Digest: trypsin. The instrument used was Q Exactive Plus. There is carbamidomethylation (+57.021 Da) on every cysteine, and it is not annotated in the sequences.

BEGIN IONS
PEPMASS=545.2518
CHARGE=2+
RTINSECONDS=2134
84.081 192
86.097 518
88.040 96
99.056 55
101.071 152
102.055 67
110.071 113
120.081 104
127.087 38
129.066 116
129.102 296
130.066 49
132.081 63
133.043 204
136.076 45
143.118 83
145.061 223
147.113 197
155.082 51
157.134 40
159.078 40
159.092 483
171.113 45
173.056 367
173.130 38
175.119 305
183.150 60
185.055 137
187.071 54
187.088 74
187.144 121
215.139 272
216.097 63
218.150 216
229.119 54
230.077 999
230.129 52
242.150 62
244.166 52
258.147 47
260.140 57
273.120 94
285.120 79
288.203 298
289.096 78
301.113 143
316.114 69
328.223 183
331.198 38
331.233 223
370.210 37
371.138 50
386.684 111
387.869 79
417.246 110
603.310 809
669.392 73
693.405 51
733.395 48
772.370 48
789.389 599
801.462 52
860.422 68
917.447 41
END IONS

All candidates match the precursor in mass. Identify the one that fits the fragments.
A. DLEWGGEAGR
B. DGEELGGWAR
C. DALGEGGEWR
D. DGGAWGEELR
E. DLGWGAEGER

D = DGGAWGEELR. The b and y ions that match come to 2 for A, 3 for B, 2 for C, 10 for D and 2 for E.

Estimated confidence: 99%
Labelled peaks: [(230.077, "b3"), (603.310, "y5"), (789.389, "y6"), (86.097, "imm L/I"), (159.092, "imm W"), (173.056, "b2"), (175.119, "y1"), (288.203, "y2"), (145.061, "a2"), (101.071, "internal GA-CO"), (301.113, "b4"), (129.066, "internal GA"), (386.684, "y6-NH3++"), (417.246, "y3"), (88.040, "a1"), (273.120, "a4"), (316.114, "internal GEE"), (860.422, "y7"), (102.055, "imm E"), (187.071, "internal GE"), (917.447, "y8"), (159.078, "internal GE-CO")]